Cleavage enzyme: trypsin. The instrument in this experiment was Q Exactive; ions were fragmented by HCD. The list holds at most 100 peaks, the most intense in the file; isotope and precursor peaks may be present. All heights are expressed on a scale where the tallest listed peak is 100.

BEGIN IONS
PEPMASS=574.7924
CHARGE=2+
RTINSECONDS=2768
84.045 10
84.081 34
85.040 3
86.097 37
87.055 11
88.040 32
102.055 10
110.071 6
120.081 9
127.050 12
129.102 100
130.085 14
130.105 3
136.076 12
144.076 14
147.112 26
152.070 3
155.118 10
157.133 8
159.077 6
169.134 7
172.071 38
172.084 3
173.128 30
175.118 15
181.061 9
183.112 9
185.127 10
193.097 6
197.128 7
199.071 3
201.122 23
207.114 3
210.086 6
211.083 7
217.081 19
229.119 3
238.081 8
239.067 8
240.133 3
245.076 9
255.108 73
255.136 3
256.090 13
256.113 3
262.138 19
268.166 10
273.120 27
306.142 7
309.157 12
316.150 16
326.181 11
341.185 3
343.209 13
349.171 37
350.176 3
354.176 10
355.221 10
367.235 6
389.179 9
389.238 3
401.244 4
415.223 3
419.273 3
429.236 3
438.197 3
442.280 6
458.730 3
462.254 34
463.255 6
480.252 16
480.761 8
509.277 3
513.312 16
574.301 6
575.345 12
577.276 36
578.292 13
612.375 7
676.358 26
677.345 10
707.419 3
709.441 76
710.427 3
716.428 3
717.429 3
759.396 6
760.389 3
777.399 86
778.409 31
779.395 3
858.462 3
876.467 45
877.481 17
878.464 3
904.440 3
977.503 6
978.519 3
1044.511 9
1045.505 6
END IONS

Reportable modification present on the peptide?
No modification to report.

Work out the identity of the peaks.
y1 +K = 147.112, y2 +D = 262.138, y3 +S = 349.171, y4 +L = 462.254, y5 +D = 577.276, y6 +V = 676.358, y7 +T = 777.399, y8 +V = 876.467, y9 +T = 977.503, b2 +NG = 172.071, b3 +T = 273.120, y1-18 = 129.102, y1-17 = 130.085, y7-18 = 759.396, y8-18 = 858.462, y9-18^2 = 480.252, b3-18 = 255.108, b3-17 = 256.090, b4-18 = 354.176, a1 = 87.055, a2 = 144.076, int GT = 159.077, int TV-28 = 173.128, int TV-18 = 183.112, int TV = 201.122, int DL = 229.119, int TVD = 316.150, int TVDL = 429.236, immonium K-17 = 84.081, immonium L/I = 86.097, immonium D = 88.040, y1-18 isotope = 130.105, b3-18 isotope = 256.113, y3 isotope = 350.176, y4 isotope = 463.255, y7 isotope = 778.409

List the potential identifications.
NGTVTVDLSDK
Certainty: very strong, 99%

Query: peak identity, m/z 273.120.
The identity of the m/z 273.120 peak is b3: the first 3 residues (NGT), charge 1+.